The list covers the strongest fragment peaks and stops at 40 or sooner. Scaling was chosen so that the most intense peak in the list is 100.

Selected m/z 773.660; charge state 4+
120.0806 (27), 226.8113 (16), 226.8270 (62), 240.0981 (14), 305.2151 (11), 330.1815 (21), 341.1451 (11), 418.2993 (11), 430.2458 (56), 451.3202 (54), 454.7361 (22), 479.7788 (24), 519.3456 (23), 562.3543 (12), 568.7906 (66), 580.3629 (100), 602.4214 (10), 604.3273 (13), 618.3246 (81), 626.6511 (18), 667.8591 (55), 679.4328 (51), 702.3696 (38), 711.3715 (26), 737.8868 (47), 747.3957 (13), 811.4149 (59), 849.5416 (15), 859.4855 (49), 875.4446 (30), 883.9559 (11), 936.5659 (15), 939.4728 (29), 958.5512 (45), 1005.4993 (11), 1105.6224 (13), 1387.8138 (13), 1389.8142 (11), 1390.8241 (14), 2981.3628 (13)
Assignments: 120.0806 [imm. F], 305.2151 [whole tag], 451.3202 [y1], 454.7361 [b5(2+)], 562.3543 [y2-H2O], 568.7906 [b7(2+)], 580.3629 [y2], 618.3246 [b8(2+)], 667.8591 [b9(2+)], 679.4328 [y3], 702.3696 [b10-H2O(2+)], 711.3715 [b10(2+)], 737.8868 [b11-H2O(2+)], 811.4149 [b12(2+)], 849.5416 [y5], 875.4446 [b13(2+)], 936.5659 [y6], 939.4728 [b14(2+)]
Top hit: [TMTpro]-AMTYHLDVVSAEQQMFSGLVEK[TMTpro], probability 0.99
Modified residues: a TMTpro tag on the N-terminus and a TMTpro tag on K22
Calculated mass: 3090.6015 Da
Matched intensity: 61%
Observed mass: 3090.611 Da
Residues whose order the peaks leave open: A1-H5, L6-D7, A11-E12, M15-F16, G18-L19

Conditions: Digestion enzyme: trypsin. Instrument for these spectra: Orbitrap Fusion Lumos.